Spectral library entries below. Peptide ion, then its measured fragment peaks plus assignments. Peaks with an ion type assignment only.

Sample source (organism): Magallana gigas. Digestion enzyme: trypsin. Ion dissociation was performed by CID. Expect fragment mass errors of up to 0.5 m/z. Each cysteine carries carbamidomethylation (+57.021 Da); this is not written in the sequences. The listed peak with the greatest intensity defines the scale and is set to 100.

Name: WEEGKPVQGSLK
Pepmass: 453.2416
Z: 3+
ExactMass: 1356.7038
peakList:
- {mz: 288.24, intensity: 3, ann: "a2"}
- {mz: 299.21, intensity: 15, ann: "b2-NH3 or y9-H2O^3"}
- {mz: 316.31, intensity: 21, ann: "y6^2 or b2"}
- {mz: 404.32, intensity: 10, ann: "y4"}
- {mz: 447.60, intensity: 35, ann: "p-H2O^3"}
- {mz: 512.95, intensity: 53, ann: "y10-H2O^2"}
- {mz: 521.97, intensity: 100, ann: "y10^2"}
- {mz: 532.31, intensity: 8, ann: "y5"}
- {mz: 586.50, intensity: 43, ann: "y11^2"}
- {mz: 728.53, intensity: 15, ann: "y7"}
- {mz: 729.53, intensity: 4, ann: "y7 M+1"}
Certainty: 0.99

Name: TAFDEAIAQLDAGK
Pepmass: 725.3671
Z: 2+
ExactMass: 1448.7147
peakList:
- {mz: 390.25, intensity: 17, ann: "y4"}
- {mz: 503.32, intensity: 20, ann: "y5"}
- {mz: 617.30, intensity: 18, ann: "b6-H2O"}
- {mz: 631.24, intensity: 45, ann: "y6"}
- {mz: 635.32, intensity: 20, ann: "b6"}
- {mz: 639.34, intensity: 23, ann: "y12^2"}
- {mz: 702.42, intensity: 100, ann: "y7"}
- {mz: 703.44, intensity: 47, ann: "y7 M+1"}
- {mz: 716.33, intensity: 22, ann: "p-H2O^2"}
- {mz: 748.43, intensity: 36, ann: "b7"}
- {mz: 749.41, intensity: 12, ann: "b7 M+1"}
- {mz: 801.41, intensity: 9, ann: "b8-H2O"}
- {mz: 815.46, intensity: 34, ann: "y8"}
- {mz: 816.47, intensity: 16, ann: "y8 M+1"}
- {mz: 886.51, intensity: 24, ann: "y9"}
- {mz: 887.48, intensity: 14, ann: "y9 M+1"}
- {mz: 1015.56, intensity: 11, ann: "y10"}
- {mz: 1060.51, intensity: 17, ann: "b10"}
- {mz: 1061.49, intensity: 12, ann: "b10 M+1"}
- {mz: 1130.57, intensity: 11, ann: "y11"}
- {mz: 1175.54, intensity: 12, ann: "b11"}
- {mz: 1246.61, intensity: 13, ann: "b12"}
Certainty: 0.99

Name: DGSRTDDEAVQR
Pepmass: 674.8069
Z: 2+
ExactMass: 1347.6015
peakList:
- {mz: 473.27, intensity: 5, ann: "y4"}
- {mz: 602.42, intensity: 16, ann: "y5"}
- {mz: 603.41, intensity: 3, ann: "y5 M+1"}
- {mz: 608.55, intensity: 3, ann: "y11-H2O^2"}
- {mz: 617.51, intensity: 100, ann: "y11^2"}
- {mz: 632.36, intensity: 8, ann: "b6"}
- {mz: 633.33, intensity: 2, ann: "b6 M+1"}
- {mz: 666.14, intensity: 13, ann: "p-H2O^2"}
- {mz: 717.44, intensity: 6, ann: "y6"}
- {mz: 718.46, intensity: 2, ann: "y6 M+1"}
- {mz: 747.37, intensity: 11, ann: "b7"}
- {mz: 748.36, intensity: 3, ann: "b7 M+1"}
- {mz: 876.39, intensity: 2, ann: "b8"}
- {mz: 877.39, intensity: 1, ann: "b8 M+1"}
- {mz: 1046.47, intensity: 2, ann: "b10"}
- {mz: 1174.53, intensity: 2, ann: "b11"}
Certainty: 0.99

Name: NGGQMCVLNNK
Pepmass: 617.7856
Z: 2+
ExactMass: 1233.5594
peakList:
- {mz: 261.24, intensity: 6, ann: "y2"}
- {mz: 375.29, intensity: 24, ann: "y3"}
- {mz: 471.24, intensity: 12, ann: "b5-NH3 or y4-NH3"}
- {mz: 488.30, intensity: 31, ann: "y4"}
- {mz: 489.31, intensity: 5, ann: "y4 M+1"}
- {mz: 532.40, intensity: 7, ann: "y9^2"}
- {mz: 570.44, intensity: 4, ann: "y5-NH3"}
- {mz: 587.39, intensity: 12, ann: "y5"}
- {mz: 588.54, intensity: 5, ann: "y5 M+1"}
- {mz: 608.63, intensity: 100, ann: "p-H2O^2"}
- {mz: 730.35, intensity: 12, ann: "y6-NH3 or b7-NH3"}
- {mz: 747.40, intensity: 30, ann: "y6"}
- {mz: 748.45, intensity: 13, ann: "y6 M+1"}
- {mz: 843.39, intensity: 18, ann: "b8-NH3"}
- {mz: 844.40, intensity: 7, ann: "b8-NH3 M+1"}
- {mz: 860.39, intensity: 10, ann: "b8"}
- {mz: 878.46, intensity: 25, ann: "y7"}
- {mz: 879.42, intensity: 8, ann: "y7 M+1"}
- {mz: 957.49, intensity: 5, ann: "b9-NH3"}
- {mz: 958.50, intensity: 4, ann: "b9-NH3 M+1"}
- {mz: 974.40, intensity: 5, ann: "b9"}
- {mz: 1006.51, intensity: 6, ann: "y8"}
Certainty: 0.99

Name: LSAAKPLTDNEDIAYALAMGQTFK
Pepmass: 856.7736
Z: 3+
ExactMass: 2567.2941
peakList:
- {mz: 523.29, intensity: 23, ann: "y4"}
- {mz: 580.24, intensity: 100, ann: "y5"}
- {mz: 581.32, intensity: 28, ann: "y5 M+1"}
- {mz: 694.34, intensity: 21, ann: "y6-NH3"}
- {mz: 711.35, intensity: 81, ann: "y6"}
- {mz: 712.33, intensity: 30, ann: "y6 M+1"}
- {mz: 782.22, intensity: 85, ann: "y7"}
- {mz: 783.41, intensity: 40, ann: "y7 M+1"}
- {mz: 836.42, intensity: 21, ann: "y15^2"}
- {mz: 837.60, intensity: 41, ann: "b16^2"}
- {mz: 880.47, intensity: 21, ann: "b9-NH3"}
- {mz: 893.76, intensity: 19, ann: "y16^2 or b17^2"}
- {mz: 895.53, intensity: 37, ann: "y8"}
- {mz: 929.67, intensity: 50, ann: "b18^2"}
- {mz: 966.52, intensity: 34, ann: "y9"}
- {mz: 967.54, intensity: 18, ann: "y9 M+1"}
- {mz: 1023.62, intensity: 42, ann: "b20^2"}
- {mz: 1087.60, intensity: 61, ann: "b21^2"}
- {mz: 1129.59, intensity: 26, ann: "y10"}
- {mz: 1200.49, intensity: 19, ann: "y11"}
Certainty: 0.99

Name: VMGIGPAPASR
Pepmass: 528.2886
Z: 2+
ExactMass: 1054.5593
peakList:
- {mz: 203.15, intensity: 7, ann: "a2"}
- {mz: 231.23, intensity: 9, ann: "b2"}
- {mz: 288.21, intensity: 11, ann: "b3"}
- {mz: 373.35, intensity: 38, ann: "a4"}
- {mz: 401.31, intensity: 28, ann: "b4"}
- {mz: 402.27, intensity: 3, ann: "b4 M+1"}
- {mz: 413.35, intensity: 13, ann: "y9^2 or y4-NH3"}
- {mz: 430.31, intensity: 22, ann: "y4"}
- {mz: 431.40, intensity: 3, ann: "y4 M+1"}
- {mz: 458.32, intensity: 22, ann: "b5"}
- {mz: 459.32, intensity: 3, ann: "b5 M+1"}
- {mz: 478.91, intensity: 10, ann: "y10^2"}
- {mz: 519.17, intensity: 20, ann: "p-H2O^2"}
- {mz: 598.37, intensity: 54, ann: "y6"}
- {mz: 599.38, intensity: 14, ann: "y6 M+1"}
- {mz: 655.41, intensity: 100, ann: "y7"}
- {mz: 656.37, intensity: 28, ann: "y7 M+1"}
- {mz: 768.51, intensity: 5, ann: "y8"}
- {mz: 825.51, intensity: 27, ann: "y9"}
- {mz: 826.51, intensity: 11, ann: "y9 M+1"}
Certainty: 0.99